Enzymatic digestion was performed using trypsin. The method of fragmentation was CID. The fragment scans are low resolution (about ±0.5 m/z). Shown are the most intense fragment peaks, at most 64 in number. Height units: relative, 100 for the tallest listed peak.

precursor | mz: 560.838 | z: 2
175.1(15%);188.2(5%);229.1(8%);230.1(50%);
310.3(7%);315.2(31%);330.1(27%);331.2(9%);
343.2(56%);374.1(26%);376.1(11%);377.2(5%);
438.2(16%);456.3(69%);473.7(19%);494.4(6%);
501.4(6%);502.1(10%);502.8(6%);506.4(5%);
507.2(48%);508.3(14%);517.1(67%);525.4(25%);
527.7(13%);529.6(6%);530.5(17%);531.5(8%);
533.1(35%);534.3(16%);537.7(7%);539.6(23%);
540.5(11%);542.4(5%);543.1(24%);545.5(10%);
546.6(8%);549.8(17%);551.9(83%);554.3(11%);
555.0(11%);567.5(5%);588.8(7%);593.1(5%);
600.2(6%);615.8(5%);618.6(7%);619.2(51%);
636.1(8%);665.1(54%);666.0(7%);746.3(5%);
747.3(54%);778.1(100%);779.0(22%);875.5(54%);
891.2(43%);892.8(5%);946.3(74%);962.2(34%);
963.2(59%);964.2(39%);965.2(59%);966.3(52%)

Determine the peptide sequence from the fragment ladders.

Since the precursor at m/z 560.838 has charge 2+, its neutral mass is 1119.661 Da.

The y-ion series, read from the C-terminus, with a start of 19.018 (water plus a proton):
y1 175.1: +156.1 = R
y3 374.1: +199.0 = a gap that could be A + Q
y4 502.1: +128.0 = Q
y5 665.1: +163.0 = Y
y6 778.1: +113.0 = L/I
The whole peptide (MH+) lies 342.6 above the last y ion, matching L/I with the terminal +229.16

b-ion series, N-terminus onward, starting at 1.007 (a proton):
b1 343.2: +342.2 = L/I with the terminal +229.16
b2 456.3: +113.1 = L/I
b3 619.2: +162.9 = Y
b4 747.3: +128.1 = Q
b5 875.5: +128.2 = Q
b6 946.3: +70.8 = A
Gap from the last b ion to MH+ - H2O: 156.4 = R

With a calculated mass of 1119.660 Da, (tmt)-LLYQQAR is the matched peptide. The masses do not tell L from I, so that choice is not read from the ladders.

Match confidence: confident
Fragment ions: y6 778.1, p-H2O++ 551.9, b6 946.3, b2 456.3, b1 343.2, y5 665.1, b4 747.3, b5 875.5, b3 619.2, a1 315.2, y3 374.1, y6 isotope 779.0, b2-H2O 438.2, y1 175.1, y4 502.1, y2-NH3 229.1, y5 isotope 666.0